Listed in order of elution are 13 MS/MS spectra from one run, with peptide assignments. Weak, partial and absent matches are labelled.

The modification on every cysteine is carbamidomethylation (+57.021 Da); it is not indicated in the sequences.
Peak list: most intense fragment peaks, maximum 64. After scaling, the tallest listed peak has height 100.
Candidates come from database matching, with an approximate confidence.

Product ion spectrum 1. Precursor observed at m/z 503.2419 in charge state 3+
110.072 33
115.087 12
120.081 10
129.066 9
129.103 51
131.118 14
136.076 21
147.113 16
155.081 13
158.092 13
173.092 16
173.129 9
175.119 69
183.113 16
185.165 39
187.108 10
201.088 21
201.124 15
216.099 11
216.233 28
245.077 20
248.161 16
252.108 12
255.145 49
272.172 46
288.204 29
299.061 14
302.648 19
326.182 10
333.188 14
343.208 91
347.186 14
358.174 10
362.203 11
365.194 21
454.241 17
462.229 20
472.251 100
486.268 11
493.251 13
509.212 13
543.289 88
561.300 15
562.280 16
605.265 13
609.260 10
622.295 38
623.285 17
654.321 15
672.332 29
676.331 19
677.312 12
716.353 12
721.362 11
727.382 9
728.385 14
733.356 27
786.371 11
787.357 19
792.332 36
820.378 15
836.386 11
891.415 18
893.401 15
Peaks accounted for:
y1 +R	175.119
y2 +P	272.172
y3 +A	343.208
y4 +E	472.251
y5 +A	543.289
y6 +E	672.332
y7 +N(+0.98)	787.357
b3 +INH	365.194
b4 +Q	493.251
b5 +E	622.295
b6 +V	721.362
b7 +N(+0.98)	836.386
y1-NH3	158.092
y2-NH3	255.145
y3-NH3	326.182
y4-H2O	454.241
y6-H2O	654.321
b3-H2O	347.186
b5-NH3	605.265
b5-H2O²⁺	302.648
int EA-CO	173.092
int EA	201.088
int N(+0.98)E	245.077
int NH	252.108
int NHQE	509.212
imm(H)	110.072
Proposed sequence: INHQEVN(+0.98)EAEAPR
Confidence: confident, 99%
Modifications: deamidation on N7; Share of listed intensity explained: 55%; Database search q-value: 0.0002; Observed mass: 1506.704 Da

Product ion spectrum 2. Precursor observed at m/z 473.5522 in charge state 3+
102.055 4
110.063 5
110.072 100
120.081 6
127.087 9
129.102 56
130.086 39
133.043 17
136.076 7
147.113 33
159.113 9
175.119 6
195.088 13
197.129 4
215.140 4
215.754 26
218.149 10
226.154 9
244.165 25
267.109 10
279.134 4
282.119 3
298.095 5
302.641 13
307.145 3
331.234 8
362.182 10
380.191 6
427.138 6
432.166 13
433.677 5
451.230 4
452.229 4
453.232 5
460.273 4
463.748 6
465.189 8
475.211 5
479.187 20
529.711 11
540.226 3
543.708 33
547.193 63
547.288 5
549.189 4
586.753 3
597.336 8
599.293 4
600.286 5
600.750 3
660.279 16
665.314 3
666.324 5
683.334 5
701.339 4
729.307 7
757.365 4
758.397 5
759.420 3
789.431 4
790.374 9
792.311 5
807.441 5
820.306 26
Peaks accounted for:
y1 +K	147.113
y2 +A	218.149
y3 +L	331.234
y4 +E	460.273
y5 +H	597.336
y6 +C	757.365
b3 +RCD	432.166
b4 +D	547.193
b5 +L	660.279
b6 +C	820.306
b7²⁺ +H	479.187
b8²⁺ +E	543.708
y1-H2O	129.102
y1-NH3	130.086
a6	792.311
int HE	267.109
int CH	298.095
int HEL-H2O	362.182
int HEL	380.191
int CHE	427.138
int HELA	451.230
int LCHE	540.226
imm(E)	102.055
imm(H)	110.072
imm(C(cam))	133.043
Proposed sequence: RCDDLCHELAK as its M+2 isotope
Confidence: confident, 99%
Modifications: only the fixed ones; Share of listed intensity explained: 66%; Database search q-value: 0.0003; Source protein: Lamin (EmuJ_000973400, A0A068YFE8); Observed mass: 1417.635 Da (M+2 peak)

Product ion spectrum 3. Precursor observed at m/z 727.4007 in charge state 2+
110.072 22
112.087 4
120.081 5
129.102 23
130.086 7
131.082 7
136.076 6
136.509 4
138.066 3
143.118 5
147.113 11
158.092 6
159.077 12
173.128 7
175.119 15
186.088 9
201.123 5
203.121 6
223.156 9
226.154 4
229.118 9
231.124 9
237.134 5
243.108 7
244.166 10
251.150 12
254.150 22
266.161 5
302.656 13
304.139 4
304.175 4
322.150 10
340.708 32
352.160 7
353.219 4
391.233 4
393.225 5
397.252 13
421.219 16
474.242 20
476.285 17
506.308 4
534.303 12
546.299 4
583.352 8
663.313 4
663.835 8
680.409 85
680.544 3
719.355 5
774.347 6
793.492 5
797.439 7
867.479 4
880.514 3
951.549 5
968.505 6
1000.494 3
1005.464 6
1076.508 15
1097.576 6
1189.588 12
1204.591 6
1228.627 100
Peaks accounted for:
y1 +R	175.119
y5	546.299
y8 +AHL	867.479
b2 +NA	186.088
b3 +G	243.108
b12-NH3	1189.588
a2	158.092
imm(H)	110.072
imm(R-NH3)	112.087
Proposed sequence: NAGLQTAHLATQAR as its M+2 isotope
Confidence: doubtful, 20%
Lower-ranked matches: HRNSDVPPPLPPK (doubtful, 10%); NAGLQ(+0.98)TAHLATQAR as its M+1 isotope (doubtful, 5%)
Observed mass: 1452.787 Da (M+2 peak)

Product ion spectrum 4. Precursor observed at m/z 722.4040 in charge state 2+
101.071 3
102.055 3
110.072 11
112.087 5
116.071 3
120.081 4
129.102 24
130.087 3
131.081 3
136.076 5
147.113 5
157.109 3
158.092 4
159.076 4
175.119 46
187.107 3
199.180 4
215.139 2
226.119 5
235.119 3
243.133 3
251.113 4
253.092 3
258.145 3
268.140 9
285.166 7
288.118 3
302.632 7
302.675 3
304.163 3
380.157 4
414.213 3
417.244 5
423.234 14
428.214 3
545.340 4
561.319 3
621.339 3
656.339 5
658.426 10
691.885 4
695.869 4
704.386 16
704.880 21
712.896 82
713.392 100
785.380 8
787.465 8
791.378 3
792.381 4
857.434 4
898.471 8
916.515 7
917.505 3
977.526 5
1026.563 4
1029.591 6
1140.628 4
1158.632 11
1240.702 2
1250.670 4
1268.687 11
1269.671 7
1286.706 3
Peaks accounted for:
y1 +R	175.119
y2 +E	304.163
y3 +L	417.244
y4 +K	545.340
y5 +L	658.426
y6 +E	787.465
y7 +E	916.515
y8 +L	1029.591
y9 +E	1158.632
b2 +QR	285.166
b3 +E	414.213
b5 +LE	656.339
b6 +E	785.380
b7 +L	898.471
b8 +K	1026.563
b10 +LE	1268.687
y1-H2O	157.109
y1-NH3	158.092
y9-H2O	1140.628
b2-NH3	268.140
b9-H2O²⁺	561.319
b10-H2O	1250.670
a1	101.071
precursor-H2O²⁺	712.896
precursor-NH3²⁺	713.392
int EL-CO	215.139
int EL	243.133
imm(E)	102.055
imm(R-NH3)	112.087
Proposed sequence: QRELEELKLER as its M+1 isotope
Confidence: confident, 98%
Modifications: none; Share of listed intensity explained: 66%; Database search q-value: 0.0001; Source protein: Nonmuscle myosin II heavy chain (EmuJ_000250300, A0A087W258); Observed mass: 1442.793 Da (M+1 peak)

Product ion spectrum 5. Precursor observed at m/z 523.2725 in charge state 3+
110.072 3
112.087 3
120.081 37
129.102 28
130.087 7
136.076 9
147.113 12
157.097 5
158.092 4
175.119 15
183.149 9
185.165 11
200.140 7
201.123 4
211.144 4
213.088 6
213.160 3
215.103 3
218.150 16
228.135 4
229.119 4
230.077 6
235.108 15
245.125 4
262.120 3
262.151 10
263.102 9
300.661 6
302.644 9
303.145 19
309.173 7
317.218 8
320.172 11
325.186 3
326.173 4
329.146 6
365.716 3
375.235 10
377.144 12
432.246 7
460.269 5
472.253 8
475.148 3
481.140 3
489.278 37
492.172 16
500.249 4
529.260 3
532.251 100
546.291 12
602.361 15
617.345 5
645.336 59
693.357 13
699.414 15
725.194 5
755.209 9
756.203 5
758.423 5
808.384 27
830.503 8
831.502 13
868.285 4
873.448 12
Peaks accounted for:
y1 +K	147.113
y2 +A	218.150
y3 +V	317.218
y4 +D	432.246
y5 +N	546.291
y6 +F	693.357
y7 +D	808.384
b2 +YR	320.172
b4 +PD	532.251
b5 +L	645.336
b6 +L	758.423
b7 +D	873.448
y1-H2O	129.102
y1-NH3	130.087
y2-H2O	200.140
y2-NH3	201.123
y5-NH3	529.260
b2-NH3	303.145
a5	617.345
int PD	213.088
int DV	215.103
int DL	229.119
int ND	230.077
int DF-CO	235.108
int FN	262.120
int DF	263.102
int PDL	326.173
int NDV	329.146
int DFN	377.144
int DFND	492.172
imm(R-NH3)	112.087
imm(F)	120.081
imm(Y)	136.076
Proposed sequence: YRPDLLDFNDVAK as its M+2 isotope
Confidence: confident, 99%
Modifications: none; Share of listed intensity explained: 67%; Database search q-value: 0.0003; Source protein: Alpha actinin sarcomeric (EmuJ_000856100, A0A068Y8Y2); Observed mass: 1566.796 Da (M+2 peak)

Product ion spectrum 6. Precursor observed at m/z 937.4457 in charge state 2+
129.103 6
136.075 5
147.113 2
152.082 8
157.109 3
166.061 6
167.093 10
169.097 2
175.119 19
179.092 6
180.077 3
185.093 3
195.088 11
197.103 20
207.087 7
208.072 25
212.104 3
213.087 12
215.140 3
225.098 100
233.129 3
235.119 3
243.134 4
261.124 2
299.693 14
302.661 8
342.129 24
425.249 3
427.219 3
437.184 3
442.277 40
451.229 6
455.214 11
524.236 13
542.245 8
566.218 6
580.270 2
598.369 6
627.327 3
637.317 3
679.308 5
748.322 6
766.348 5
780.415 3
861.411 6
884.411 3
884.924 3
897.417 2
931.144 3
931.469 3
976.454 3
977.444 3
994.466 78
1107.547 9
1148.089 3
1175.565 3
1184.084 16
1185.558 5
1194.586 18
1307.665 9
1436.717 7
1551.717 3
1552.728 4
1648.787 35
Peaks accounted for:
y1 +R	175.119
y3 +FE	451.229
y4 +E	580.270
y7 +MSV	897.417
y8 +P	994.466
y9 +I	1107.547
y10 +S	1194.586
y11 +L	1307.665
y12 +E	1436.717
y13 +D	1551.717
y14 +P	1648.787
b2 +SH	225.098
b4 +PD	437.184
b5 +E	566.218
b6 +L	679.308
b7 +S	766.348
b9 +IP	976.454
y1-H2O	157.109
y8-NH3	977.444
y15-H2O²⁺	884.411
y15-NH3²⁺	884.924
b2-H2O	207.087
b7-H2O	748.322
b8-H2O	861.411
a2	197.103
int PD-CO	185.093
int PD	213.087
int EL-CO	215.140
int HP	235.119
int EL	243.134
int PDE	342.129
int PDEL	455.214
int PDELS	542.245
y13+i	1552.728
Proposed sequence: SHPDELSIPMSVEFER as its M+1 isotope
Confidence: confident, 99%
Modifications: none; Share of listed intensity explained: 66%; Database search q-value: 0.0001; Source protein: Splicing factor 3a subunit 3 (EmuJ_000377800, A0A068Y3D8); Observed mass: 1872.877 Da (M+1 peak)

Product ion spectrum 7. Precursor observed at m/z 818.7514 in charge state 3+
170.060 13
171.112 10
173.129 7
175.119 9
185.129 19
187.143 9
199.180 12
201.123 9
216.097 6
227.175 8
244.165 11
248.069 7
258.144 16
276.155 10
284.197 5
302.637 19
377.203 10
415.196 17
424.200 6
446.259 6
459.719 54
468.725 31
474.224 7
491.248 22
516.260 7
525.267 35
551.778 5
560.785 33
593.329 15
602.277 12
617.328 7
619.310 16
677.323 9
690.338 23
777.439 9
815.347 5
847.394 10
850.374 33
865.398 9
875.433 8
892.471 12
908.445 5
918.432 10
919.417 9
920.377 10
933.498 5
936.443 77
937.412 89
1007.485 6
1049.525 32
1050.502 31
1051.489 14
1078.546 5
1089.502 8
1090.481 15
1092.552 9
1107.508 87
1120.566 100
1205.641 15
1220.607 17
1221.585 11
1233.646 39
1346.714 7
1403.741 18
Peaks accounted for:
y2 +EK	276.155
y3 +T	377.203
y4 +N	491.248
y5 +Q	619.310
y6 +A	690.338
y7 +C	850.374
y8 +S	937.412
y9 +I	1050.502
y10 +G	1107.508
y11 +L	1220.607
b5	677.323
b7 +TS	865.398
b8 +A	936.443
b8²⁺	468.725
b9 +L	1049.525
b9²⁺	525.267
b10 +A	1120.566
b10²⁺	560.785
b11 +L	1233.646
b11²⁺	617.328
b12 +L	1346.714
b13 +G	1403.741
y2-H2O	258.144
y4-NH3	474.224
y5-NH3	602.277
y8-NH3	920.377
y10-H2O	1089.502
y10-NH3	1090.481
b7-H2O	847.394
b7-H2O²⁺	424.200
b8-H2O	918.432
b8-NH3	919.417
b8-H2O²⁺	459.719
b9-H2O²⁺	516.260
b10-H2O²⁺	551.778
a8	908.445
int LG	171.112
int IS-CO	173.129
int AL	185.129
int LL-CO	199.180
int IS	201.123
int NT	216.097
int LL	227.175
int SC	248.069
int LLG	284.197
int AQNT	415.196
Proposed sequence: DRYEITSALALLGISCAQNTEK as its M+1 isotope
Confidence: confident, 99%
Modifications: only the fixed ones; Share of listed intensity explained: 85%; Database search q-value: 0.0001; Observed mass: 2453.232 Da (M+1 peak)

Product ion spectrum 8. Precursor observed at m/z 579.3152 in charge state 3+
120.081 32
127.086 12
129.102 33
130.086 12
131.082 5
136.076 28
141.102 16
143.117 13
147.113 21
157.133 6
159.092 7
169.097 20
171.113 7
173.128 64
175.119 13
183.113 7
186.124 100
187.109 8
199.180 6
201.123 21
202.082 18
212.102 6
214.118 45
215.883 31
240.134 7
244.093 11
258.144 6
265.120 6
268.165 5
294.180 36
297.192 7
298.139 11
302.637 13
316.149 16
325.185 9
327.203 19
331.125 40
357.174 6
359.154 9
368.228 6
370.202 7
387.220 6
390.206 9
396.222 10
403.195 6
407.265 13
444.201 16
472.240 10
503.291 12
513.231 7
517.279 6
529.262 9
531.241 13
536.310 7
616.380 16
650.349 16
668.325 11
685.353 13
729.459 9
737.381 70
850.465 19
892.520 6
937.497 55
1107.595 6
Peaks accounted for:
y1 +K	147.113
y2 +F	294.180
y3 +I	407.265
y4 +E	536.310
y5 +N	650.349
y6 +S	737.381
y7 +I	850.465
y8 +S	937.497
y10 +GI	1107.595
b2 +NV	214.118
b3 +L	327.203
b5 +SD	529.262
b7 +VG	685.353
y1-H2O	129.102
y1-NH3	130.086
y9-NH3²⁺	517.279
b4-H2O	396.222
b7-NH3	668.325
a2	186.124
int GI-CO	143.117
int GI	171.113
int LS-CO	173.128
int LS-H2O	183.113
int LS	201.123
int SN	202.082
int GIS-H2O	240.134
int NE	244.093
int GIS	258.144
int LSD-H2O	298.139
int LSD	316.149
int SNE	331.125
int NEI	357.174
int SDVG	359.154
imm(F)	120.081
Proposed sequence: NVLSDVGISISNEIFK as its M+1 isotope
Confidence: confident, 99%
Modifications: none; Share of listed intensity explained: 71%; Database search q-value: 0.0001; Source protein: Family C2 unassigned peptidase (C02 family) (EmuJ_000319100, A0A068XZA3); Observed mass: 1734.924 Da (M+1 peak)

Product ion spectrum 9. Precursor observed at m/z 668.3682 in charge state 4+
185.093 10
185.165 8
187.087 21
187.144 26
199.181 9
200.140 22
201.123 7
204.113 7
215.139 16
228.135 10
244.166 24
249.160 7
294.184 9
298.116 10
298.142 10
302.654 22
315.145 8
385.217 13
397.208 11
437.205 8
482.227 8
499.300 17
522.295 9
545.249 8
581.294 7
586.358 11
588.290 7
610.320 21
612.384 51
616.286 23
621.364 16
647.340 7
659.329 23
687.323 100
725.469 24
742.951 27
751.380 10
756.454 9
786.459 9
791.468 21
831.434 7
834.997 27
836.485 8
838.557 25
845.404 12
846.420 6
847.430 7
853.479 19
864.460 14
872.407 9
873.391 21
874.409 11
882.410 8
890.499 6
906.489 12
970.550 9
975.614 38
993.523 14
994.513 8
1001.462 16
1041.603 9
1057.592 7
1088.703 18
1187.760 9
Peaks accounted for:
y5	612.384
y6 +L	725.469
y7 +L	838.557
y8 +H	975.614
y9 +L	1088.703
y10 +V	1187.760
y13²⁺ +PAE	742.951
y14²⁺ +S	786.459
y15²⁺ +P	834.997
b3 +RID	385.217
b4 +C	545.249
b5 +A	616.286
b6 +A	687.323
b7 +W	873.391
b7²⁺	437.205
b8 +Q	1001.462
y16-NH3²⁺	890.499
a5	588.290
a6	659.329
a7	845.404
int PS	185.093
int IN-CO	200.140
int IN	228.135
int PAE	298.142
int WQ	315.145
int PAEV	397.208
int PSPAE	482.227
int PSPAEV	581.294
Proposed sequence: RIDCAAWQPSPAEVLHLLPLINR as its M+1 isotope
Confidence: confident, 99%
Modifications: only the fixed ones; Share of listed intensity explained: 56%; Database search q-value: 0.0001; Source protein: Fascin 2 (EmuJ_000181100, A0A087W040); Observed mass: 2669.444 Da (M+1 peak)

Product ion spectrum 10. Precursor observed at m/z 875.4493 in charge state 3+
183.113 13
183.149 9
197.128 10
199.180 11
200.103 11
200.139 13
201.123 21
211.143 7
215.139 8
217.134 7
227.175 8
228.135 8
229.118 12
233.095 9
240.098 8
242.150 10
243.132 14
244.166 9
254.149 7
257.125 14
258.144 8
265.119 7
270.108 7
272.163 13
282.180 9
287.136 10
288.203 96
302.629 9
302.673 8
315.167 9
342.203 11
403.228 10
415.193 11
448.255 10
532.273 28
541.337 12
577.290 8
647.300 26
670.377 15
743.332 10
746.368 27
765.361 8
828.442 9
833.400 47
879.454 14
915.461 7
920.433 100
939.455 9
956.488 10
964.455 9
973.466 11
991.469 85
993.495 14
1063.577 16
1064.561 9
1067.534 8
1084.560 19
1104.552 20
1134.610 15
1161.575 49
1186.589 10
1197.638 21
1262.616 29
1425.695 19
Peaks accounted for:
y2 +LR	288.203
y3 +D	403.228
y4 +E	532.273
y5 +D	647.300
y6 +V	746.368
y7 +S	833.400
y8 +S	920.433
y9 +A	991.469
y10 +L	1104.552
y11 +G	1161.575
y12 +T	1262.616
y13 +Y	1425.695
b2 +AK	200.139
b3 +D	315.167
b5 +LL	541.337
b6 +E	670.377
b8 +SA	828.442
b10 +QQ	1084.560
b11 +I	1197.638
y9-H2O	973.466
b2-NH3	183.113
b10-NH3	1067.534
int LL-CO	199.180
int AQ	200.103
int DL-CO	201.123
int LE-CO	215.139
int LL	227.175
int DL	229.118
int QI	242.150
int LE	243.132
int QQ	257.125
int YT	265.119
int SAQ	287.136
int DLL	342.203
int SAQQ	415.193
Proposed sequence: AKDLLESAQQIYTGLASSVDEDLR as its M+2 isotope
Confidence: confident, 99%
Modifications: none; Share of listed intensity explained: 75%; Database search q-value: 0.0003; Source protein: Signal recognition particle subunit SRP68 (EmuJ_000462800, A0A068XYV3); Observed mass: 2623.326 Da (M+2 peak)

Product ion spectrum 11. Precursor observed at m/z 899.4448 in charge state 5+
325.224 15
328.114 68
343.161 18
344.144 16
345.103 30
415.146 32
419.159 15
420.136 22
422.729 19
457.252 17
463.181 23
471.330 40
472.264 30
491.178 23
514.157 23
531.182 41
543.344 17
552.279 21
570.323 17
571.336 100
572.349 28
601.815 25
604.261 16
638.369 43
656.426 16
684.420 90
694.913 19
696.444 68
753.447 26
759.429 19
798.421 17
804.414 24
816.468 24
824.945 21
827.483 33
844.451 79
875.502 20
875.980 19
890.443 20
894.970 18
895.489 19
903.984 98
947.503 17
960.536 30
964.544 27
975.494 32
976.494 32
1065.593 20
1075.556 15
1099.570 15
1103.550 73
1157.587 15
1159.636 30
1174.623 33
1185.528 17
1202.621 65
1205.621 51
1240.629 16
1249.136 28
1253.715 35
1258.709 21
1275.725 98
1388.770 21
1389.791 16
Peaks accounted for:
y8	975.494
b8	844.451
b8²⁺	422.729
y8+i	976.494
Proposed sequence: SVIVHHGNTLYTGHYVAYRCWIGGDVESASANEWILGSDR as its M+3 isotope
Confidence: doubtful, 30%
Lower-ranked matches: SVIVHHGN(+0.98)TLYTGHYVAYRCWIGGDVESASANEWILGSDR as its M+2 isotope (doubtful, 5%)
The extra dalton could be deamidation or an isotope peak.
Observed mass: 4492.188 Da (M+3 peak)

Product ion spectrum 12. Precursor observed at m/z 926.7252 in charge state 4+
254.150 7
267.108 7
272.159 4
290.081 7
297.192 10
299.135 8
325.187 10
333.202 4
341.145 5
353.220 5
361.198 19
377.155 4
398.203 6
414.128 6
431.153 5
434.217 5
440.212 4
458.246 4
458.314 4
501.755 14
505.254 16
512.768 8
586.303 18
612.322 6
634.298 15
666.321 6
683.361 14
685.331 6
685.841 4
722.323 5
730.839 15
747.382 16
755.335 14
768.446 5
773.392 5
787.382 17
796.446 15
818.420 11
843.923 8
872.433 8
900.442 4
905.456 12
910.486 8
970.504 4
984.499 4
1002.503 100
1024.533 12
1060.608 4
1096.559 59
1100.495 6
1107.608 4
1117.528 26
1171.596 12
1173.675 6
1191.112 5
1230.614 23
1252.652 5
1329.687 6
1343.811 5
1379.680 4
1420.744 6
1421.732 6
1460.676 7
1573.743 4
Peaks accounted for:
y3 +CVR	434.217
y4 +A	505.254
y5 +E	634.298
y6 +L	747.382
y7 +A	818.420
y8 +S	905.456
y9 +P	1002.503
y9²⁺	501.755
y10 +D	1117.528
y11 +L	1230.614
y12 +V	1329.687
b3 +RGF	361.198
b4 +P	458.246
b6 +PG	612.322
b7 +A	683.361
b8 +I	796.446
b9 +N	910.486
b10 +N	1024.533
b10²⁺	512.768
b11 +F	1171.596
b11²⁺	586.303
b12²⁺ +C	666.321
b13 +E	1460.676
b13²⁺	730.839
b14 +I	1573.743
b14²⁺	787.382
b15²⁺ +I	843.923
b16²⁺ +G	872.433
y9-H2O	984.499
y10-NH3	1100.495
b13-NH3²⁺	722.323
b18-H2O²⁺	970.504
a3	333.202
a8	768.446
int GIT-H2O	254.150
int GIT	272.159
int CE	290.081
Proposed sequence: RGFPPGAINNFCEIIGITVSQTVLDPSALEACVR as its M+2 isotope
Confidence: fairly confident, 95%
Modifications: only the fixed ones; Share of listed intensity explained: 69%; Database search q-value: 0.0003; Source protein: glutamine--tRNA ligase (EmuJ_000248300, A0A087W1R7); Observed mass: 3702.872 Da (M+2 peak)

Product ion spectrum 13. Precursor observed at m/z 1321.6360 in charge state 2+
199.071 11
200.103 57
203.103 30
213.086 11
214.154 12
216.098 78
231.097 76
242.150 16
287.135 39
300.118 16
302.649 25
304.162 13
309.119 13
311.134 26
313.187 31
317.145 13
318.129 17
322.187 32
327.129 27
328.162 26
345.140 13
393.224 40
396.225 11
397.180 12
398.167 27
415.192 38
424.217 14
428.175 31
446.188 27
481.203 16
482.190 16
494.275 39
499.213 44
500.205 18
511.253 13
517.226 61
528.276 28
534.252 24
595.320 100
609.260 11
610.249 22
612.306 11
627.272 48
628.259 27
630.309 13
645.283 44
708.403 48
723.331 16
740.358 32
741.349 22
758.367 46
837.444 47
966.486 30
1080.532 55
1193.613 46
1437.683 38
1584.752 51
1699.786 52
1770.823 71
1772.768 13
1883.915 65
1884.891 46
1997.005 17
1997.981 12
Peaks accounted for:
y2 +FR	322.187
y3 +A	393.224
y4 +T	494.275
y5 +T	595.320
y6 +I	708.403
y7 +E	837.444
y8 +E	966.486
y9 +N	1080.532
y10 +L	1193.613
y12 +DE	1437.683
y13 +F	1584.752
y14 +D	1699.786
y15 +A	1770.823
y16 +L	1883.915
b2 +TE	231.097
b3 +S	318.129
b4 +Q	446.188
b5 +A	517.226
b6 +Q	645.283
b7 +I	758.367
b2-H2O	213.086
b3-H2O	300.118
b4-H2O	428.175
b5-H2O	499.213
b6-H2O	627.272
b6-NH3	628.259
b7-H2O	740.358
a2	203.103
int QA	200.103
int QI-CO	214.154
int SQ	216.098
int QI	242.150
int SQA	287.135
int AQI	313.187
int ESQ-H2O	327.129
int QAQ	328.162
int ESQ	345.140
int SQAQ	415.192
Proposed sequence: TESQAQILADFDELNEEITTAFR as its M+1 isotope
Confidence: confident, 99%
Modifications: none; Share of listed intensity explained: 77%; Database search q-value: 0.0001; Source protein: H(+)-transporting two-sector ATPase (EmuJ_000183100, A0A087W0E8); Observed mass: 2641.257 Da (M+1 peak)

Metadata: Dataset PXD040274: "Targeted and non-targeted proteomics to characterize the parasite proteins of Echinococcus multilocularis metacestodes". The material is from Echinococcus multilocularis. Recorded for this sample: material: metacestode vesicle tissue; method: nanoLC C18, Q Exactive, data-dependent label-free. Proteolytic enzyme: trypsin. Fragmentation | HCD.